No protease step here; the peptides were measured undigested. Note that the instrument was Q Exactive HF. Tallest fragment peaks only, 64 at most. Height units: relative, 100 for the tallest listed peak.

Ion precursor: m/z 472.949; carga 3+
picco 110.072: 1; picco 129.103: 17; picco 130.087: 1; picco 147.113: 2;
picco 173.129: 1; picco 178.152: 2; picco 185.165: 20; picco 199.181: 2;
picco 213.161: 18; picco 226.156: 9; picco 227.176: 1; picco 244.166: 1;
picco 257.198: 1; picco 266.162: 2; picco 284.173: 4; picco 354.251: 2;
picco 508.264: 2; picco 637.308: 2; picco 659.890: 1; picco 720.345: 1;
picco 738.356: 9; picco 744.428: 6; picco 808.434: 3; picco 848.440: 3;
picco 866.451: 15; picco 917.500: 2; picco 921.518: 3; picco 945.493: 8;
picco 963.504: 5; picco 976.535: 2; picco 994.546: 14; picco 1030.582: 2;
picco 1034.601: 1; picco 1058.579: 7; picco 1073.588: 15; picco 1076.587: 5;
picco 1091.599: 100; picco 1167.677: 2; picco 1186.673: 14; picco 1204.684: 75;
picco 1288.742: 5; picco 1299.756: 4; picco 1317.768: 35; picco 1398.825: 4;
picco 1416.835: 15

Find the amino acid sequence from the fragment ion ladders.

At charge 3+, a precursor m/z of 472.949 gives a neutral mass of 1415.825 Da.

y ladder as read from the C-terminus, with water plus a proton (19.018) as the base:
y1 147.113: +128.095 = K
y2 284.173: +137.060 = H
y4 508.264: +224.091 = a gap, perhaps H + S
y5 637.308: +129.044 = E
y6 738.356: +101.048 = T
y7 866.451: +128.095 = K
y8 994.546: +128.095 = K
y9 1091.599: +97.053 = P
y10 1204.684: +113.085 = L/I
y11 1317.768: +113.084 = L/I
Last y -> MH+ (whole peptide): 99.06 = V

That gives VLLPKKTE[gap 224.091]HK; these steps do not settle the rest. Mass does not tell L from I, so L stands for either.

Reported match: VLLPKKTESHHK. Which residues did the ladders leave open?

224.091 Da is SH, whose residues add up to 224.091.
Total: 1415.825 Da calculated, 1415.825 Da from the precursor.

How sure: 99%
Peak labels:
147.113	y1+ +K
284.173	y2+ +H
508.264	y4+ +SH
637.308	y5+ +E
738.356	y6+ +T
866.451	y7+ +K
994.546	y8+ +K
1091.599	y9+ +P
1204.684	y10+ +L
1317.768	y11+ +L
213.161	b2+ +VL
129.103	y1-H2O+
130.087	y1-NH3+
266.162	y2-H2O+
720.345	y6-H2O+
848.440	y7-H2O+
976.535	y8-H2O+
1073.588	y9-H2O+
1186.673	y10-H2O+
1299.756	y11-H2O+
185.165	a2+
1416.835	parent+
199.181	int(LL-CO)
226.156	int(PK)
227.176	int(LL)
257.198	int(KK)
354.251	int(PKK)
110.072	imm. H